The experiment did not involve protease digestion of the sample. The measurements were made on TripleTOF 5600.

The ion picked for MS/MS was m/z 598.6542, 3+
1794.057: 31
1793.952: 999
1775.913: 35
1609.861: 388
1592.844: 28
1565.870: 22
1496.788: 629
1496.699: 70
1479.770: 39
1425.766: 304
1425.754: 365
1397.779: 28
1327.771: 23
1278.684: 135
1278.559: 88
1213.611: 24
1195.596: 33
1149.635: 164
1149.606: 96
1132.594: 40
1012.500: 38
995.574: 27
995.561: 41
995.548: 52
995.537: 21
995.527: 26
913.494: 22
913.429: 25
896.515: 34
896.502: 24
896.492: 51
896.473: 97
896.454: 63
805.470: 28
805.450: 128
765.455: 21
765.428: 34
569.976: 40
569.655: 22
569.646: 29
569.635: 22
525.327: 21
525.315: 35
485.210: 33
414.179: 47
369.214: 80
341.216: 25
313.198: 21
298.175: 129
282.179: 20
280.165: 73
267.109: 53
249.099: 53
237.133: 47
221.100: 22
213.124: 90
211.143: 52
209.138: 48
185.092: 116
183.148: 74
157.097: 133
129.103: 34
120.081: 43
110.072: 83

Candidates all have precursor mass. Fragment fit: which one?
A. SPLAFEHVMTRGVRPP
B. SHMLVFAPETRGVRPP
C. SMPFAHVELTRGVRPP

A, that is, SPLAFEHVMTRGVRPP. Matched b and y fragment ions: 14 for A, 6 for B and 6 for C.

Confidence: high
Ion assignments: 110.07 (immonium H) | 120.08 (immonium F) | 157.10 (a2) | 183.15 (int PL-CO) | 185.09 (b2) | 209.14 (int HV-CO) | 211.14 (int PL) | 213.12 (y2) | 237.13 (int HV) | 249.10 (int EH-H2O) | 267.11 (int EH) | 280.17 (b3-H2O) | 282.18 (int PLA) | 298.18 (b3) | 313.20 (int RGV) | 341.22 (y6++) | 369.21 (b4) | 414.18 (int FEH) | 485.21 (int AFEH) | 525.32 (y5) | 569.65 (y15+++) | 569.98 (y15+++ M+1) | 765.43 (y7-NH3) | 805.45 (y14++) | 896.47 (y8-NH3) | 913.49 (y8) | 995.55 (y9-NH3) | 1012.50 (b9) | 1132.59 (y10-NH3) | 1149.64 (y10) | 1278.68 (y11) | 1425.75 (b13) | 1479.77 (y13-NH3) | 1496.79 (y13) | 1592.84 (y14-NH3) | 1609.86 (y14) | 1793.95 (precursor)